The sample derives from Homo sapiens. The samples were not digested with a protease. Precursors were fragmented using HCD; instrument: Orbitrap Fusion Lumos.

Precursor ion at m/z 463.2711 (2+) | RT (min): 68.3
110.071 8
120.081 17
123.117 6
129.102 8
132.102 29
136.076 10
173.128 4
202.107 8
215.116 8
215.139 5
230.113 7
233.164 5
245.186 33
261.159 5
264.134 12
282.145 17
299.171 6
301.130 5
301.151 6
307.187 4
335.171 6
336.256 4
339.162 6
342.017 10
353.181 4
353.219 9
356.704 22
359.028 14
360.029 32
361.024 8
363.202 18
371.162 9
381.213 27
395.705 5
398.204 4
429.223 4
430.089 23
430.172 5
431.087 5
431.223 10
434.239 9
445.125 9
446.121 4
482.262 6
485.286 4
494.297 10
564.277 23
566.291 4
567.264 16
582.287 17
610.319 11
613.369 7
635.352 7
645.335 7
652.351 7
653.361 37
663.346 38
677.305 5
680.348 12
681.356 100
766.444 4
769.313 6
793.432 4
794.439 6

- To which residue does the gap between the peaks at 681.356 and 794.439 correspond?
  The interval measures 113.083 and matches leucine or isoleucine (L/I), residue mass 113.084.

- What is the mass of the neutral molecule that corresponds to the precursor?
  924.528 Da = 2 × (m/z − 1.00728).

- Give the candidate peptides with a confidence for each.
  TQAPPSVIL [0.99]

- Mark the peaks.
  y(1) (132.102), b(2) (230.113), y(2) (245.186), internal PPS-H2O (264.134), internal PPS (282.145), b(3) (301.151), internal APPS (353.181), internal PPSV (381.213), b(4) (398.204), internal PPSVI (494.297), b(6)-H2O (564.277), b(6) (582.287), a(7) (653.361), b(7)-H2O (663.346), b(7) (681.356), a(8) (766.444), b(8) (794.439)

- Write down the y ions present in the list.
  y1 and y2.

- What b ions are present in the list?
  b2, b3, b4, b6, b7 and b8.

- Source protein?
  Protein DENND6A (DENND6A, Q8IWF6), residues 343 to 351.